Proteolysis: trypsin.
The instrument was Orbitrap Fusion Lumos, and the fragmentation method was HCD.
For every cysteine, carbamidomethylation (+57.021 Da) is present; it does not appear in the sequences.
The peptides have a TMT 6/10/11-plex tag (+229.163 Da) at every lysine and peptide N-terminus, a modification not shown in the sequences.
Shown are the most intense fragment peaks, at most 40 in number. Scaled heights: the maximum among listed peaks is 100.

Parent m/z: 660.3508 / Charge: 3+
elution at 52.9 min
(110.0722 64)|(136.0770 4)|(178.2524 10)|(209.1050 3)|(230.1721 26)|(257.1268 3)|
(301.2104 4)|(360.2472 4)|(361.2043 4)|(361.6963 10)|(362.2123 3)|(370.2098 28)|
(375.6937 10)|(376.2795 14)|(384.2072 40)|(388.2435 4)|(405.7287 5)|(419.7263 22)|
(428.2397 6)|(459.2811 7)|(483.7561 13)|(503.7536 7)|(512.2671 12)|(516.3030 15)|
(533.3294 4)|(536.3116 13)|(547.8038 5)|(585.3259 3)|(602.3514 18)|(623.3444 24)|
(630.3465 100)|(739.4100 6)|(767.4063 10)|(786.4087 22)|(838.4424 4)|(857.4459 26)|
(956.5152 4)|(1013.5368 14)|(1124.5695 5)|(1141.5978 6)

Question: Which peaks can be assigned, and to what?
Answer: 376.2795 = y1 +K, 536.3116 = y2 +C, 623.3444 = y3 +S, 786.4087 = y4 +Y, 857.4459 = y5 +A, 956.5152 = y6 +V, 1013.5368 = y7 +G, 1141.5978 = y8 +Q, 301.2104 = b1 +A, 388.2435 = b2 +S, 459.2811 = b3 +A, 516.3030 = b4 +G, 630.3465 = b5 +N, 767.4063 = b6 +H, 384.2072 = b6^2, 838.4424 = b7 +A, 419.7263 = b7^2, 483.7561 = b8^2 +Q, 512.2671 = b9^2 +G, 1124.5695 = y8-NH3, 375.6937 = b6-NH3^2, 503.7536 = b9-NH3^2, 360.2472 = a2, 602.3514 = a5, 739.4100 = a6, 209.1050 = internal HA, 257.1268 = internal AQG, 110.0722 = immonium H, 136.0770 = immonium Y, 230.1721 = whole tag

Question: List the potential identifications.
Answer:
1) ASAGNHAQGVAYSCK (0.99)

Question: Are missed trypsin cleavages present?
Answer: No missed sites.

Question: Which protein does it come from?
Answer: L-threonine dehydratase (ilvA, B8FYH6), residues 76 to 90.